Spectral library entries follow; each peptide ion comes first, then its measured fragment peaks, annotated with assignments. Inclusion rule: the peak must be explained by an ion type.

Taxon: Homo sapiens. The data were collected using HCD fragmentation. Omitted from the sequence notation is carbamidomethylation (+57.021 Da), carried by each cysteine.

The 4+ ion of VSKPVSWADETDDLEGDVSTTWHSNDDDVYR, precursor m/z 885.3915
243.13 (0.11) = internal LE
256.17 (0.23) = b5^2
332.11 (0.06) = internal TDD
437.25 (0.15) = y3
667.30 (0.13) = y5
715.83 (0.13) = b13^2
754.83 (0.09) = y12^2
784.42 (0.14) = b7
798.34 (0.40) = y13^2
847.87 (0.29) = y14^2
855.47 (0.11) = b8
896.38 (0.11) = y7
905.38 (0.16) = y15^2
925.39 (0.06) = y16-NH3^2
933.90 (1.00) = y16^2
970.49 (0.12) = b9
983.41 (0.42) = y8
989.41 (0.29) = y17-H2O^2
998.42 (0.75) = y17^2
1054.96 (0.21) = y18^2
1112.47 (0.21) = y19^2
1120.47 (0.36) = y9
1169.98 (0.20) = y20^2
1220.51 (0.06) = y21^2
1306.56 (0.19) = y10
1430.63 (0.14) = b13
1595.67 (0.07) = y13
Confidence: 99%